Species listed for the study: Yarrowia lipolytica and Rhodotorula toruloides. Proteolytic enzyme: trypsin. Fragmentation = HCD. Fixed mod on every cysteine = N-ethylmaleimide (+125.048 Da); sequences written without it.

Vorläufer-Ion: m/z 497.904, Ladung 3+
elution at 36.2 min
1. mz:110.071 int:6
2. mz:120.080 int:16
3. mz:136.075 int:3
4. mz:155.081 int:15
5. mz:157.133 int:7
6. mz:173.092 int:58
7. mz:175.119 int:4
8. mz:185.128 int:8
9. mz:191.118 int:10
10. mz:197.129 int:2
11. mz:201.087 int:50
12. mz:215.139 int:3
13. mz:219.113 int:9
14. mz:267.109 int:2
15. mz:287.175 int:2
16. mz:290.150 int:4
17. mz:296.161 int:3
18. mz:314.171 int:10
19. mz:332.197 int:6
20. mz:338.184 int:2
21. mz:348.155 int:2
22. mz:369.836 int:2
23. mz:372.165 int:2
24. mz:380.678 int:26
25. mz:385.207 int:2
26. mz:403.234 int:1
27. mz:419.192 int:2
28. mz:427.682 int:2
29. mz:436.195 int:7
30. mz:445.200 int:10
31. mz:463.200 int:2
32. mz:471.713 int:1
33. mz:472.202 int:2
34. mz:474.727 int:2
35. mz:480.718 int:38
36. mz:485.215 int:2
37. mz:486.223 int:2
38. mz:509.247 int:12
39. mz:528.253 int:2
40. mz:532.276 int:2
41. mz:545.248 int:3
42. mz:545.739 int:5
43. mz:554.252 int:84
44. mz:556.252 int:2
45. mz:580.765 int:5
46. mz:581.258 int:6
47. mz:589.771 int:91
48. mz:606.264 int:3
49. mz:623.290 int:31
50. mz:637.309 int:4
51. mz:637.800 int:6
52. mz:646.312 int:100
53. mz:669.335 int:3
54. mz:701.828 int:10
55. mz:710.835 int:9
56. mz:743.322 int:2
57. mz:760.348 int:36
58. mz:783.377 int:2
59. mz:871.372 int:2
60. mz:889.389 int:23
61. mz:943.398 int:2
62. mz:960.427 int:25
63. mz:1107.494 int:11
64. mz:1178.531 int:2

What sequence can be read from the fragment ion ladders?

Precursor at m/z 497.904 and 3+, hence neutral mass 1490.690 Da.

y series read C-terminus first; origin at water plus a proton (19.018):
y1 175.119: +156.101 = R
y2 338.184: +163.065 = Y
y4 509.247: +171.063 = a gap that could be G + N
y5 623.290: +114.043 = N
y6 760.348: +137.058 = H
y7 889.389: +129.041 = E
y8 960.427: +71.038 = A
y9 1107.494: +147.067 = F
y10 1178.531: +71.037 = A
From: last y ion; to: whole peptide (MH+); difference: 313.17 = an unread stretch

b series, read from the N-terminus, starting from a proton (1.007):
b2 201.087: +200.080 = a gap that could be A + E
b3 314.171: +113.084 = L/I
b4 385.207: +71.036 = A
b5 532.276: +147.069 = F

That gives [gap 200.080]LAFAEHN[gap 171.063]YR; these steps do not settle the rest. Mass does not tell L from I, so L stands for either.

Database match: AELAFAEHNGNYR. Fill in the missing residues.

200.080 Da is AE, whose residues add up to 200.080.
171.063 Da is GN, whose residues add up to 171.064.
Calculated mass 1490.690 Da; observed 1490.690 Da.

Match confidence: confident
Fragment ions:
175.119 → y1
338.184 → y2
509.247 → y4
623.290 → y5
760.348 → y6
380.678 → y6(2+)
889.389 → y7
445.200 → y7(2+)
960.427 → y8
480.718 → y8(2+)
1107.494 → y9
554.252 → y9(2+)
1178.531 → y10
589.771 → y10(2+)
646.312 → y11(2+)
710.835 → y12(2+)
201.087 → b2
314.171 → b3
385.207 → b4
532.276 → b5
606.264 → y5-17
743.322 → y6-17
372.165 → y6-17(2+)
871.372 → y7-18
436.195 → y7-18(2+)
943.398 → y8-17
471.713 → y8-18(2+)
472.202 → y8-17(2+)
545.248 → y9-18(2+)
545.739 → y9-17(2+)
580.765 → y10-18(2+)
581.258 → y10-17(2+)
637.309 → y11-18(2+)
637.800 → y11-17(2+)
701.828 → y12-18(2+)
296.161 → b3-18
173.092 → a2
157.133 → int(LA-28)
185.128 → int(LA)
191.118 → int(AF-28)
219.113 → int(AF)
267.109 → int(EH)
290.150 → int(AFA)
332.197 → int(LAF)
348.155 → int(FAE)
403.234 → int(LAFA)
419.192 → int(AFAE)
485.215 → int(FAEH)
110.071 → immonium H
120.080 → immonium F
136.075 → immonium Y